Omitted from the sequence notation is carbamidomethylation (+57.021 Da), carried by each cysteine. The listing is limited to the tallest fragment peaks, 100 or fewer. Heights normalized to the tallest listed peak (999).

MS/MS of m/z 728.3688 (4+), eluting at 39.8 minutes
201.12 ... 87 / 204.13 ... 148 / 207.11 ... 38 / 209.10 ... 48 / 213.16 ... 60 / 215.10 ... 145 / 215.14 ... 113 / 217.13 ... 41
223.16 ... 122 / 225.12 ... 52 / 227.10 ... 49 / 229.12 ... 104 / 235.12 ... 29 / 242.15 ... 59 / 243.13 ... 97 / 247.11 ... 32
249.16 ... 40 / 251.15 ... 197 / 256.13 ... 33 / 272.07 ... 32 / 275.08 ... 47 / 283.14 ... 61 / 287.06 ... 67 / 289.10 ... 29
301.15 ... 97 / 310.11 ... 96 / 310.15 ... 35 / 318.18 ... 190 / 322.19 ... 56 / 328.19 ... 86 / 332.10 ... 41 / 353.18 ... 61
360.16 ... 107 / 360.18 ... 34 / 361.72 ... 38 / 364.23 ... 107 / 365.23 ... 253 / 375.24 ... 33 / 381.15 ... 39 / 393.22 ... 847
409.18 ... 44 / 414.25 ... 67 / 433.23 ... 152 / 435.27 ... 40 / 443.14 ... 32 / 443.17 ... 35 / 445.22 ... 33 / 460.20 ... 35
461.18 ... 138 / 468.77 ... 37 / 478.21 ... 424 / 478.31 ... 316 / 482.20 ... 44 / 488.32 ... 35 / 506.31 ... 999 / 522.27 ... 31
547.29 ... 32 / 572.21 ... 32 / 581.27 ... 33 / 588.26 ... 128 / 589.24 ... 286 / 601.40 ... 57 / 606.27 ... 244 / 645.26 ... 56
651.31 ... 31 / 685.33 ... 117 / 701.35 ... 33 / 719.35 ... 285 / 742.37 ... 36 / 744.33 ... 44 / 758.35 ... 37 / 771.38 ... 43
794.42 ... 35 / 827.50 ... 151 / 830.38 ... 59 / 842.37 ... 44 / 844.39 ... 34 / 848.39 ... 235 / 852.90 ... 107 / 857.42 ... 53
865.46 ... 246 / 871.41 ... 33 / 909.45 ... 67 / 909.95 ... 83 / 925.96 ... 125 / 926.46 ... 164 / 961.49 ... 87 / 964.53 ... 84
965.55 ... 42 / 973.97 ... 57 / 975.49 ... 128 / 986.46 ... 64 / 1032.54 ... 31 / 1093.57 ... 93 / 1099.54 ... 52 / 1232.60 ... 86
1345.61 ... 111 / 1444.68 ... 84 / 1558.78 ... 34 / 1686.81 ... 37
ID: AALHIPFDVELYTAHGDVIELQCNGK
Assignment confidence: very strong
Theoretical neutral mass: 2909.4382 Da
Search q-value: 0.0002
Measured neutral mass: 2909.446 Da
Annotated peaks: int(VE-CO) 201.12, y2 204.13, int(AH) 209.10, int(VI) 213.16, int(DV) 215.10, int(EL-CO) 215.14, int(LH-CO) 223.16, int(EL-H2O) 225.12, int(VE) 229.12, int(LQ) 242.15, int(EL) 243.13, int(LH) 251.15, int(CN) 275.08, int(QC) 289.10, y3-NH3 301.15, int(HGD) 310.11, int(TAH) 310.15, y3 318.18, int(ALH) 322.19, int(DVI) 328.19, int(CNG) 332.10, int(PFD) 360.16, y6++ 360.18, int(LHI) 364.23, a4 365.23, int(AHGD) 381.15, b4 393.22, int(HGDV) 409.18, b8++ 433.23, int(ALHI) 435.27, y4-H2O 460.20, y4-NH3 461.18, y4 478.21, a5 478.31, b5 506.31, y9-NH3++ 522.27, b10++ 547.29, y5-NH3 589.24, y5 606.27, y12++ 685.33, int(PFDVEL) 701.35, y6 719.35, y14++ 771.38, y7-H2O 830.38, y15-NH3++ 844.39, y7 848.39, y15++ 852.90, b8 865.46, y16++ 909.45, y16++ M+1 909.95, b17++ 925.96, b17++ M+1 926.46, y8 961.49, b9 964.53, y17++ 973.97, b18++ 975.49, b10 1093.57, y11 1232.60

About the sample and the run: The analysed material came from Vibrio anguillarum. Proteins were digested with trypsin. Fragmentation: HCD; instrument: Q Exactive.